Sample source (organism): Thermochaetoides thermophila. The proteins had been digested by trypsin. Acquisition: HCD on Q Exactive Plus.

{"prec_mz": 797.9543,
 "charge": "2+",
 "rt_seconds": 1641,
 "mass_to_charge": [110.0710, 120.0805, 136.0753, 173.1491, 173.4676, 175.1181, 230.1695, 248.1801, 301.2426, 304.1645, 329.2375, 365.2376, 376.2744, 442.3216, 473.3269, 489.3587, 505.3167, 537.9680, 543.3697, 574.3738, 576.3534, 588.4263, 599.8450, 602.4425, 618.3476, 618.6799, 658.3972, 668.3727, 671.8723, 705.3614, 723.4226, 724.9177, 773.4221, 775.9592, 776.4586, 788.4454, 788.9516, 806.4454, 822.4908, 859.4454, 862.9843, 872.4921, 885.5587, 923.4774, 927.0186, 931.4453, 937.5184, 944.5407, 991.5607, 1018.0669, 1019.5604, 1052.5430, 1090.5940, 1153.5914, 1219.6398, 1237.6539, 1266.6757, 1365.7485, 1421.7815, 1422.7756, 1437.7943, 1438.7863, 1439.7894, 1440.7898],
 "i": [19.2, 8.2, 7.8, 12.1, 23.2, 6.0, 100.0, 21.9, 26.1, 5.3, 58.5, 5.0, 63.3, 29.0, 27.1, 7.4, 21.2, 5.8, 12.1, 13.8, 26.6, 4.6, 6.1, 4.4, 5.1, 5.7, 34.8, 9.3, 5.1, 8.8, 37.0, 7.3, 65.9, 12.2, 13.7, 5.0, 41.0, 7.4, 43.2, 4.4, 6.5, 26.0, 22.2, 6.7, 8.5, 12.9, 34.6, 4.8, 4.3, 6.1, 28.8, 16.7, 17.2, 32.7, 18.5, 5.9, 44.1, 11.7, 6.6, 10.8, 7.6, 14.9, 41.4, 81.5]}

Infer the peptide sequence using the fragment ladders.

For the precursor at m/z 797.9543 in charge state 2+, the neutral mass is 1593.894 Da.

y series, read from the C-terminus, beginning at water plus a proton (19.018):
y1 376.2744: +357.2566 = K(+229.16)
y2 505.3167: +129.0423 = E
y3 576.3534: +71.0367 = A
y4 723.4226: +147.0692 = F
y5 822.4908: +99.0682 = V
y6 937.5184: +115.0276 = D
y7 1052.5430: +115.0246 = D
y8 1153.5914: +101.0484 = T
y9 1266.6757: +113.0843 = L/I
What is left from the last y ion to MH+: 328.23 = V with the terminal +229.16

Beginning at a proton (1.007), read the b ions from the N-terminus:
b1 329.2375: +328.2302 = V with the terminal +229.16
b2 442.3216: +113.0841 = L/I
b3 543.3697: +101.0481 = T
b4 658.3972: +115.0275 = D
b5 773.4221: +115.0249 = D
b6 872.4921: +99.0700 = V
b7 1019.5604: +147.0683 = F
b8 1090.5940: +71.0336 = A
b9 1219.6398: +129.0458 = E
(MH+ - H2O) less the final b ion: 357.25 = K(+229.16)

The peptide in the match is [TMT6plex]-VLTDDVFAEK[TMT6plex], at 1593.902 Da by calculation. Telling L from I takes more than these masses.

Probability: 99%
Identified fragments: {"376.27": "y1", "505.32": "y2", "576.35": "y3", "723.42": "y4", "822.49": "y5", "937.52": "y6", "1052.54": "y7", "1153.59": "y8", "1266.68": "y9", "329.24": "b1", "442.32": "b2", "543.37": "b3", "658.40": "b4", "773.42": "b5", "872.49": "b6", "1019.56": "b7", "1090.59": "b8", "1219.64": "b9", "301.24": "a1", "991.56": "a7", "788.95": "p-H2O^2", "120.08": "Imm-F", "230.17": "cleaved tag"}